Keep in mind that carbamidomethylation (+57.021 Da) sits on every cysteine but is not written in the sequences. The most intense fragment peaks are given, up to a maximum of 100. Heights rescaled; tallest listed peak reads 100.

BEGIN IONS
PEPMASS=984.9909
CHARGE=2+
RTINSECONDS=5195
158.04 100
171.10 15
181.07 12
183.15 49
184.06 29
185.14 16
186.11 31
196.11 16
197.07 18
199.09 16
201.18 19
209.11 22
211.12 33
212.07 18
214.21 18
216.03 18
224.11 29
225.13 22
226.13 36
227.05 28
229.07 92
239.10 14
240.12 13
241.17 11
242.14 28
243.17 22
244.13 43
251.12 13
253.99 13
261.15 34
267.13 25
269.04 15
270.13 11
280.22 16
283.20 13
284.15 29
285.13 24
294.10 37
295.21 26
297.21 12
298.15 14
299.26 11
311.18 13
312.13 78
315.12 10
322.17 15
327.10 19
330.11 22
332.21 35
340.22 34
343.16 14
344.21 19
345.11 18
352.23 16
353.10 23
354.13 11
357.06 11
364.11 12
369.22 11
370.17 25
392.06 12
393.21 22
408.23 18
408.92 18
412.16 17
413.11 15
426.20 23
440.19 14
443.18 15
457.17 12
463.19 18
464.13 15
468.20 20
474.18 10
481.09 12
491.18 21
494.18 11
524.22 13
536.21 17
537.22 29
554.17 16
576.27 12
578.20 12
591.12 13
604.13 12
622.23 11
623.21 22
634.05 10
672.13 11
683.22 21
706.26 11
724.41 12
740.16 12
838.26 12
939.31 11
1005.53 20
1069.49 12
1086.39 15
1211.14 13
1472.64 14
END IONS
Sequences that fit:
1. [Carbamyl]-NATPITNKFTNTSGFANK (prob. 90%)
PTMs: carbamylation on the N-terminus
Calculated monoisotopic mass: 1967.9701 Da
Precursor error: -1.5 ppm
Intensity explained: 28%
Bond coverage: 10 of 17
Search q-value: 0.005
Source protein: Outer membrane porin F (ompF, P02931)
Residues: 258-275
Species: Escherichia coli
Neutral mass: 1967.967 Da
Ions assigned:
- b1+, 158.04
- b2+, 229.07
- b3-H2O+, 312.13
- y2-NH3+, 244.13
- y3+, 332.21
- y2+, 261.15
- b2-H2O+, 211.12
- b3+, 330.11
- y6+ or b6-H2O+, 623.21
- a2+, 201.18
- y5+, 536.21
- y10+, 1086.39
- b14-H2O+, 1472.64
- y10-NH3+, 1069.49
- y7+, 724.41
- y8+, 838.26
- y9+, 939.31
- y3-NH3+, 315.12

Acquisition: In terms of species, the sample is from Escherichia coli. Sample details: material: cells. The peptides come from proteins digested with trypsin. The instrument in this experiment was Orbitrap Fusion Lumos. Fragment tolerance: 0.5 m/z.